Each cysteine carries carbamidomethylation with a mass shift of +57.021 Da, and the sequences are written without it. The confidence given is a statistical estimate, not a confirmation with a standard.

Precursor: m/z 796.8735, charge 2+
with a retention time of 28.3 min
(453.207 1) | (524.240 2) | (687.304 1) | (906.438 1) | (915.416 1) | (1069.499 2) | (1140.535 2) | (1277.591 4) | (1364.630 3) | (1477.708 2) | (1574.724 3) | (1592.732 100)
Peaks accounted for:
906.438  y8
1069.499  y9
1140.535  y10
1277.591  y11
1364.630  y12
1477.708  y13
453.207  b4
524.240  b5
687.304  b6
915.416  b8
1592.732  prec
Candidate: DLSHAYEVLSDSEK, probability 99%
Modifications: none | Formula: C68H105N17O27 | Mass error: -2.6 ppm | Intensity explained: 97% | Bond coverage: 7 of 13 | Precursor neutral mass: 1591.732 Da | Order taken from the database: E7-V8, L9-K14

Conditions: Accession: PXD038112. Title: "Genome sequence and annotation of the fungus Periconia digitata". Derived from Periconia digitata. The sample: strain: Y3 (CNCM I-4278); material: mycelium. Proteolysis: trypsin. Instrument = timsTOF Pro.